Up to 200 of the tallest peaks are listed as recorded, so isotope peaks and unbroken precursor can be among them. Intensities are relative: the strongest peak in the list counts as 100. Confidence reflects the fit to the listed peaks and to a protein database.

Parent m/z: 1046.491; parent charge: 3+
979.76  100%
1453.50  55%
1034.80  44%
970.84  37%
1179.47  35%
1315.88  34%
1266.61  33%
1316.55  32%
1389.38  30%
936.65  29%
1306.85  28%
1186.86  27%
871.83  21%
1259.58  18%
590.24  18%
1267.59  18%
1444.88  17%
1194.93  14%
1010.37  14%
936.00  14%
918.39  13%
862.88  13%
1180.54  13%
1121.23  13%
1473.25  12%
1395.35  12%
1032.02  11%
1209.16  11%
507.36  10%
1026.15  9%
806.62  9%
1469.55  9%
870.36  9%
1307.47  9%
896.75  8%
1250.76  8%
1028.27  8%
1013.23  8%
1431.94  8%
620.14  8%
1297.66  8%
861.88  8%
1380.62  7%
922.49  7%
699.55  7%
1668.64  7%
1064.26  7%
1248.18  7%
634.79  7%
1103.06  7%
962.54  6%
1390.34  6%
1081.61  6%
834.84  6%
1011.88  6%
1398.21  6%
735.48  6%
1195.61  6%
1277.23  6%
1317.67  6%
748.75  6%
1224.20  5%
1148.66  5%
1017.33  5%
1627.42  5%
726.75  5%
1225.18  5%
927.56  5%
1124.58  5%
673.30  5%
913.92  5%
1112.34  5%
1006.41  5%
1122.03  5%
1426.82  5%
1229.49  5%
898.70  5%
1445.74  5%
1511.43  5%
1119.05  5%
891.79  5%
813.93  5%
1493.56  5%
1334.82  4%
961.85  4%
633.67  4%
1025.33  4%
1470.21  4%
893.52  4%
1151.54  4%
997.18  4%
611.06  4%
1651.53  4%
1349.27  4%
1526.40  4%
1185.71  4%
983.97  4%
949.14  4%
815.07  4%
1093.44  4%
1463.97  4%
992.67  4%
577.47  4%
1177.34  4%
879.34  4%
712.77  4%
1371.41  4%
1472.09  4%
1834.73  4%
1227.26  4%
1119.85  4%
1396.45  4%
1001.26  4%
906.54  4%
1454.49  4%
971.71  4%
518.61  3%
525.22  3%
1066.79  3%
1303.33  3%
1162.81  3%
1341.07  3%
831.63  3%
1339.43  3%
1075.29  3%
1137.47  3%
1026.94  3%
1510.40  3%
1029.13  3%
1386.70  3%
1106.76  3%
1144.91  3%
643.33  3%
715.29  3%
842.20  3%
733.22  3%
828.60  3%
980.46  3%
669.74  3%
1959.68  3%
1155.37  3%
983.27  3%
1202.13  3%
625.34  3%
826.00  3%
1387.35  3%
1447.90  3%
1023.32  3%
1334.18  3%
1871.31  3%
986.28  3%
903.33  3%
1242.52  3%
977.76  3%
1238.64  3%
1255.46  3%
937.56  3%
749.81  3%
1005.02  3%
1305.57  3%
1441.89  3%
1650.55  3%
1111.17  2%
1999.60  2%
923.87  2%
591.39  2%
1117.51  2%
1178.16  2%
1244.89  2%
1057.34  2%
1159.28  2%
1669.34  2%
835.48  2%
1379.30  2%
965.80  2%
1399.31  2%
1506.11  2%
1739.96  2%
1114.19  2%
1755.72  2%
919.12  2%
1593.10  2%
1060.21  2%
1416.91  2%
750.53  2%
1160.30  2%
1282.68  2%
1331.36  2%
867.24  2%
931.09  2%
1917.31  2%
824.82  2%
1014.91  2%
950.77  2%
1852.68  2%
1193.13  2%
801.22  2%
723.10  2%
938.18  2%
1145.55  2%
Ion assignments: 507.36 = y4 | 1025.33 = y8 | 1179.47 = y10 +PG | 590.24 = y10++ | 1266.61 = y11 +S | 1395.35 = y12 +E | 806.62 = y14++ +TD | 1668.64 = y15 +G | 870.36 = y16++ +A | 1186.86 = y22++ | 1010.37 = b11 | 1469.55 = b16 | 871.83 = b19++ +GTD | 936.65 = b20++ +E | 979.76 = b21++ +S | 1028.27 = b22++ +P | 1194.93 = b25++ +GEF | 1259.58 = b26++ +E | 1315.88 = b27++ +I | 1389.38 = b28++ +F | 1453.50 = b29++ +Q | 862.88 = b19-H2O++ | 970.84 = b21-H2O++ | 1250.76 = b26-H2O++ | 1473.25 = b30-H2O++ | 918.39 = y17-NH3++ or y17-H2O++ | 1121.23 = y21++ or b24++ | 1307.47 = b27-H2O++ or b27-NH3++ | 1180.54 = y10 isotope | 1267.59 = y11 isotope | 1396.45 = y12 isotope
Suggested sequence: AMAAGGHAVMLGSMLAGTDESPGEFEIFQGR [99%]
Calculated monoisotopic mass: 3136.4416 Da; Bonds covered: 15 of 30; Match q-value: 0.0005; Source protein: Inosine-5'-monophosphate dehydrogenase (guaB, A0A2T5IIF9); Organism: Trichococcus patagoniensis; Residues the ladder does not order: A1-V9, M10-L11, G12-L15, T18-D19, E24-F25, G30-R31

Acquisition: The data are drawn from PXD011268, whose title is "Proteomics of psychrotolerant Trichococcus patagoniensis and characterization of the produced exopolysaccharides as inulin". Source species: Trichococcus patagoniensis. Peptides were generated by digestion with trypsin. Instrument used: LTQ Orbitrap. Fragmentation used: CID. The fragment scans are low resolution (about ±0.5 m/z).